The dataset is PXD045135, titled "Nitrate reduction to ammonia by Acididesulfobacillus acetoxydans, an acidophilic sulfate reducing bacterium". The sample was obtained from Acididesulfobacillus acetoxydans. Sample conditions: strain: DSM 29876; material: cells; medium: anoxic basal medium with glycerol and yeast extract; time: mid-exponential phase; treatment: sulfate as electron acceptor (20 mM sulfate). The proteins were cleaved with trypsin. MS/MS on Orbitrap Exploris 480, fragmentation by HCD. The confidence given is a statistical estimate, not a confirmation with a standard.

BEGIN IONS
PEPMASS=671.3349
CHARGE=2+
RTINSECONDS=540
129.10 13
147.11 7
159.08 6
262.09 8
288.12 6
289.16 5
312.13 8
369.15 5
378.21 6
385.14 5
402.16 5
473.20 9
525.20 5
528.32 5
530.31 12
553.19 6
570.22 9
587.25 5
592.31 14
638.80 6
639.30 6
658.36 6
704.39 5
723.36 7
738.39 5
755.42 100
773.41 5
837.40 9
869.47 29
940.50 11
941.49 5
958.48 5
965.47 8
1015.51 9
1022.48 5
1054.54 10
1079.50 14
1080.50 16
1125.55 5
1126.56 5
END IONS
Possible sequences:
1) TGENANPQGALNR	confident, 99%
Mods: none
Monoisotopic mass: 1340.6433 Da
Error: +8.9 ppm
Protein match: Putative K(+)-stimulated pyrophosphate-energized sodium pump (hppA, A0A8S0VVN1)
Location: 275-287
Protein's organism: Acididesulfobacillus acetoxydans
Precursor neutral mass: 1340.655 Da
Residues the ladder does not order: T1-G2, G9-L11, N12-R13
Ion assignments:
y7 755.42
y8 869.47
y5 530.31
y9 940.50
y10 1054.54
b6-NH3 570.22
b5 473.20
y7++ 378.21
b3 288.12
y6 658.36
b2 159.08
y7-NH3 738.39
b6 587.25
b4-NH3 385.14
b4 402.16
y2 289.16
Further peaks fit a co-eluting peptide: GGM(+15.99)GGGANMGQM(+15.99)LK, charge 2, m/z 670.79; its peaks: y1 147.11, b3 262.09, y5 592.31, y6 723.36, y7 837.40, y10 1022.48, y11 1079.50